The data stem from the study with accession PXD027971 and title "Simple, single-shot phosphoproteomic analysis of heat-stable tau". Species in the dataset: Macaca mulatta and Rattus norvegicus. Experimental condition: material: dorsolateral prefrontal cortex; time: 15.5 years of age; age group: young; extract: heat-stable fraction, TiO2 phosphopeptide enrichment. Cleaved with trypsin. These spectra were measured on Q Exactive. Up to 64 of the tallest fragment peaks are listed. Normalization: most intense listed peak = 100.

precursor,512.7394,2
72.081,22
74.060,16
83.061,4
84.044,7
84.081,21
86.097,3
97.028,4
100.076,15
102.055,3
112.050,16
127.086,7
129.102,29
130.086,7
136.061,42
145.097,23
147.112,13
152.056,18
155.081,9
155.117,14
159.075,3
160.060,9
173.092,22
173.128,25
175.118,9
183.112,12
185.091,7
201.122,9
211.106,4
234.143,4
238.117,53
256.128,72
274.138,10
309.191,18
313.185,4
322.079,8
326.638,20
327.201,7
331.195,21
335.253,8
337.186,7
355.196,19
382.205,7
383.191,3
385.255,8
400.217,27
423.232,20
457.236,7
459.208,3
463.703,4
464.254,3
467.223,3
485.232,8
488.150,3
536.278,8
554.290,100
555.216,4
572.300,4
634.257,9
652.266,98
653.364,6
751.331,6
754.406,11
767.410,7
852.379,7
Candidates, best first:
#1 ATTVPGS(+79.97)PSK (99%)
Formula: C40H70N11O18P
Calculated mass: 1023.4638 Da
Explained intensity: 66%
Neutral mass: 1023.464 Da
Order not shown by the fragments: A1-T2, G6-S7
Ions assigned: imm V (72.08), imm T (74.06), imm K-NH3 (84.08), y1-H2O (129.10), y1-NH3 (130.09), a2 (145.10), y1 (147.11), b2-H2O (155.08), b2 (173.09), internal TV-CO (173.13), internal TV-H2O (183.11), internal PS (185.09), internal TV (201.12), y2 (234.14), b3-H2O (256.13), b3 (274.14), y3-H2O (313.19), internal PGS(+79.97) (322.08), y6(2+) (326.64), y3 (331.20), b4-H2O (355.20), y4-H3PO4 (400.22), y5-H3PO4 (457.24), y6-H3PO4 (554.29), y5 (555.22), y6-H2O (634.26), y6 (652.27), y7-H3PO4 (653.36), y7 (751.33), y8-H3PO4 (754.41), y8 (852.38)